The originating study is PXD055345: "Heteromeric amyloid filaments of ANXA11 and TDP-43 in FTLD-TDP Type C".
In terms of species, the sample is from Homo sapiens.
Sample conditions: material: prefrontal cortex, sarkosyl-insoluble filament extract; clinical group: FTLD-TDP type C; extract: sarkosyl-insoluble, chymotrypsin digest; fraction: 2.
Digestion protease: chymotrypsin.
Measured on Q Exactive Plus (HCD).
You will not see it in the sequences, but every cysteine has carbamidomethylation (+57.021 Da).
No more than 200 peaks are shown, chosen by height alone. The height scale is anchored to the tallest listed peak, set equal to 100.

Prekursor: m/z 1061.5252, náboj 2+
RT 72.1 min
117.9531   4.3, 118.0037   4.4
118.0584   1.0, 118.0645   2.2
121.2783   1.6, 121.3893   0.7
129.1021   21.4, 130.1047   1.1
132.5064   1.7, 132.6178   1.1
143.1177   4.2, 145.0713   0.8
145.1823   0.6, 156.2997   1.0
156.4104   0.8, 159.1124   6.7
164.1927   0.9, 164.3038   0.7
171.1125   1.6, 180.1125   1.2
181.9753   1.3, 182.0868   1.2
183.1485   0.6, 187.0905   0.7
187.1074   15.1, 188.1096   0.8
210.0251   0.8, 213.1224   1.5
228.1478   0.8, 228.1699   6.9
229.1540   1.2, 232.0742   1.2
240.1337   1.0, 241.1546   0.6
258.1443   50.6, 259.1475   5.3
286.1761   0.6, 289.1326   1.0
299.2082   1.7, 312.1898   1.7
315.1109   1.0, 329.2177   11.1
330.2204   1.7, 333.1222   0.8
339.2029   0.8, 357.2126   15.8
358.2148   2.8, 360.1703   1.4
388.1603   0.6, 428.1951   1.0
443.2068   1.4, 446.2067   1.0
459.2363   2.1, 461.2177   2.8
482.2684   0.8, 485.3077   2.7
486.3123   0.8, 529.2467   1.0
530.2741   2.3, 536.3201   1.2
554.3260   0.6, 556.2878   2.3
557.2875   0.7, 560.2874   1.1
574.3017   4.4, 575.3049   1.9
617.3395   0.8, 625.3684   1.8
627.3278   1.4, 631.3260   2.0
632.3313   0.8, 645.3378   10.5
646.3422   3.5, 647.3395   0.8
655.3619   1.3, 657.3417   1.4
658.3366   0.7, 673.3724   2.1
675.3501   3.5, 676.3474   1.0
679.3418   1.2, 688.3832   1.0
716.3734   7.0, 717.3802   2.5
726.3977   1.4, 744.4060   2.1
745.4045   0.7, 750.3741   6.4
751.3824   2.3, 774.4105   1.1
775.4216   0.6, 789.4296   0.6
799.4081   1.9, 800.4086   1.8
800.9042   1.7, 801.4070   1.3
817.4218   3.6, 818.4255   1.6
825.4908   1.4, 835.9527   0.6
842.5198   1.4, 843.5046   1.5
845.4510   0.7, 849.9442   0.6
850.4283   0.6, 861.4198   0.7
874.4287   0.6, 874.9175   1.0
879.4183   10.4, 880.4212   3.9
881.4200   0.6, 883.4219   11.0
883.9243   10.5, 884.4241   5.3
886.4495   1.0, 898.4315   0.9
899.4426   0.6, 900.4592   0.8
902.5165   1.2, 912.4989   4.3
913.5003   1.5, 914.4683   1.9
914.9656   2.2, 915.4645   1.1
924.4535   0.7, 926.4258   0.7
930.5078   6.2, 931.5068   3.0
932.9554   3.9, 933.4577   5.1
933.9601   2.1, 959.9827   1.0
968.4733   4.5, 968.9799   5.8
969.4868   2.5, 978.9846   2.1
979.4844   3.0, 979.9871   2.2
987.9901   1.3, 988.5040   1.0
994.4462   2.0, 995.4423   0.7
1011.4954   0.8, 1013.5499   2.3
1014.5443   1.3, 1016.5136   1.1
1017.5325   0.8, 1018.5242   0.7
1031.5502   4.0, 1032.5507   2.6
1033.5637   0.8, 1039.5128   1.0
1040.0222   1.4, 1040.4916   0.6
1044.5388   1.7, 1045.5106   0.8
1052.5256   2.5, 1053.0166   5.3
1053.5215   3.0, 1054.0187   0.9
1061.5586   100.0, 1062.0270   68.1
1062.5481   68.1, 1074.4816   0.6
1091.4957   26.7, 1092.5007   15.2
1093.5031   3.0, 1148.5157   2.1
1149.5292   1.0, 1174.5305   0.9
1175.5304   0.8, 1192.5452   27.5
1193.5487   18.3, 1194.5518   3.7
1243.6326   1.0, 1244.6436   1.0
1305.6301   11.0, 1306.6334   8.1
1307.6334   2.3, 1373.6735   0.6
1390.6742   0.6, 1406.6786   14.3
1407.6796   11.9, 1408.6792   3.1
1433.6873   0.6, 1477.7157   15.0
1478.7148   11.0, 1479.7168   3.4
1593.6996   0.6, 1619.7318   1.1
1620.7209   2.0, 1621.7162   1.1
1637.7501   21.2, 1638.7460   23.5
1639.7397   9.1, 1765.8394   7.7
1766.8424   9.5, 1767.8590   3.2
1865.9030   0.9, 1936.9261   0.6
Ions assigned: y5 at 679.3418 | y6 at 750.3741 | y7 at 879.4183 | y8 at 994.4462 | y9 at 1091.4957 | y10 at 1192.5452 | y11 at 1305.6301 | y12 at 1406.6786 | y13 at 1477.7157 | y14 at 1637.7501 | y15 at 1765.8394 | y15^2 at 883.4219 | y16^2 at 932.9554 | y17^2 at 968.4733 | b2 at 187.1074 | b3 at 258.1443 | b4 at 357.2126 | b5 at 485.3077 | b6 at 645.3378 | b7 at 716.3734 | b8 at 817.4218 | b9 at 930.5078 | b10 at 1031.5502 | b12 at 1243.6326 | b16^2 at 849.9442 | b17^2 at 914.4683 | b18^2 at 978.9846 | y9-17 at 1074.4816 | y10-18 at 1174.5305 | y14-18 at 1619.7318 | y14-17 at 1620.7209 | y15-17^2 at 874.9175 | b3-18 at 240.1337 | b4-18 at 339.2029 | b6-18 at 627.3278 | b8-18 at 799.4081 | b9-18 at 912.4989 | b10-18 at 1013.5499 | b11-17^2 at 556.2878 | a2 at 159.1124 | a4 at 329.2177 | a6 at 617.3395 | a7 at 688.3832 | a8 at 789.4296 | a9 at 902.5165 | precursor-18^2 at 1052.5256 | precursor-17^2 at 1053.0166 | internal VA-28 at 143.1177 | internal VA at 171.1125 | internal VK at 228.1699 | internal CA at 232.0742 | internal ATI at 286.1761 | internal KC at 289.1326 | internal AVK at 299.2082 | internal ITP at 312.1898 | internal CAT-18 at 315.1109 | internal CAT at 333.1222 | internal KCA at 360.1703 | internal CATI at 446.2067 | internal AVKC at 459.2363 | internal KCAT at 461.2177 | b2 13C at 188.1096 | b3 13C at 259.1475 | a4 13C at 330.2204 | b4 13C at 358.2148 | b5 13C at 486.3123 | b6 13C at 646.3422 | b6 13C2 at 647.3395 | b7 13C at 717.3802 | y6 13C at 751.3824 | b8-18 13C at 800.4086 | b8-18 13C2 at 801.4070 | b8 13C at 818.4255 | y7 13C at 880.4212 | y7 13C2 at 881.4200 | y15^2 13C at 883.9243 | y15^2 13C2 at 884.4241 | b9-18 13C at 913.5003 | b17^2 13C at 914.9656 | b17^2 13C2 at 915.4645 | b9 13C at 931.5068 | y16^2 13C at 933.4577 | y16^2 13C2 at 933.9601 | y17^2 13C at 968.9799 | y17^2 13C2 at 969.4868 | b18^2 13C at 979.4844 | b18^2 13C2 at 979.9871 | y8 13C at 995.4423 | b10-18 13C at 1014.5443 | b10 13C at 1032.5507 | precursor-17^2 13C at 1053.5215 | precursor-17^2 13C2 at 1054.0187 | y9 13C at 1092.5007 | y9 13C2 at 1093.5031 | y10-18 13C at 1175.5304 | y10 13C at 1193.5487 | y10 13C2 at 1194.5518 | b12 13C at 1244.6436 | y11 13C at 1306.6334 | y11 13C2 at 1307.6334 | y12 13C at 1407.6796 | y12 13C2 at 1408.6792 | y13 13C at 1478.7148 | y13 13C2 at 1479.7168 | y14-17 13C at 1621.7162 | y14 13C at 1638.7460 | y14 13C2 at 1639.7397 | y15 13C at 1766.8424 | y15 13C2 at 1767.8590
Peptide: SVAVKCATITPDEARVEEF
Estimated confidence: high
Modifications: only the fixed ones; Error: -2.5 ppm; Bond coverage: 16 of 18; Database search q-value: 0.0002